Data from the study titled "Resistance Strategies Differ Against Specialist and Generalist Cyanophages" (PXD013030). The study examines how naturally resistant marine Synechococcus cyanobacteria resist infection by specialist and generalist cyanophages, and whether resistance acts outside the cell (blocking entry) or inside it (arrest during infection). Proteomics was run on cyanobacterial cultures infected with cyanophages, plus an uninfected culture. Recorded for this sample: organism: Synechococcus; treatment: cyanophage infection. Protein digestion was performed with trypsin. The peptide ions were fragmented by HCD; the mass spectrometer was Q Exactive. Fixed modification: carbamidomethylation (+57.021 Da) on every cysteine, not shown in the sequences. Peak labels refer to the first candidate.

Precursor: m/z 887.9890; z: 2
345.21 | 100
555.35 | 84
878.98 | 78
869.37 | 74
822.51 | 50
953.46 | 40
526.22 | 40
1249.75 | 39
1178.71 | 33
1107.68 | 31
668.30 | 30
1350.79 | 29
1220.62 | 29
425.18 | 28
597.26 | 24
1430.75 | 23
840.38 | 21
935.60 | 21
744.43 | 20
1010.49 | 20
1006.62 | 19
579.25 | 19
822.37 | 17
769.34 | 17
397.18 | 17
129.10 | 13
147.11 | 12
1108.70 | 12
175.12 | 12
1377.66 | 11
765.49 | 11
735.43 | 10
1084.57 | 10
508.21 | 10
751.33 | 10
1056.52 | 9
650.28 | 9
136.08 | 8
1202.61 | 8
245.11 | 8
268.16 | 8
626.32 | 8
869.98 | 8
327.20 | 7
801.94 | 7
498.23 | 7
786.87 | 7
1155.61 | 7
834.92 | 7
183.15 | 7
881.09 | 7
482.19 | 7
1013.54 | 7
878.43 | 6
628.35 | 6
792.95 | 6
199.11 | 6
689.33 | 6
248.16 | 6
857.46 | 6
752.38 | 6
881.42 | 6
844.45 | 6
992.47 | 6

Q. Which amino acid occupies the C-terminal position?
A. K (lysine).

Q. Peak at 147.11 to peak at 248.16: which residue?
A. Difference 101.05, in line with threonine (T) (residue mass 101.05).

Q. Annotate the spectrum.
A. 147.11 [y1 +K] | 248.16 [y2 +T] | 345.21 [y3 +P] | 555.35 [y5 +PL] | 765.49 [y7 +PI] | 822.51 [y8 +G] | 1006.62 [y10 +AI] | 1107.68 [y11 +T] | 1178.71 [y12 +A] | 1249.75 [y13 +A] | 1350.79 [y14 +T] | 744.43 [y15²⁺ +H] | 801.94 [y16²⁺ +D] | 425.18 [b4] | 526.22 [b5 +T] | 597.26 [b6 +A] | 668.30 [b7 +A] | 769.34 [b8 +T] | 840.38 [b9 +A] | 953.46 [b10 +I] | 1010.49 [b11 +G] | 1220.62 [b13 +PI] | 1430.75 [b15 +PL] | 129.10 [y1-H2O] | 327.20 [y3-H2O] | 735.43 [y15-H2O²⁺] | 792.95 [y16-H2O²⁺] | 508.21 [b5-H2O] | 579.25 [b6-H2O] | 650.28 [b7-H2O] | 751.33 [b8-H2O] | 822.37 [b9-H2O] | 992.47 [b11-H2O] | 1202.61 [b13-H2O] | 397.18 [a4] | 498.23 [a5] | 878.98 [precursor-H2O²⁺] | 199.11 [internal-PT] | 268.16 [internal-IGP]

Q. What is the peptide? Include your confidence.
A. TADHTAATAIGPIPLPTK
Match confidence: secure, 99%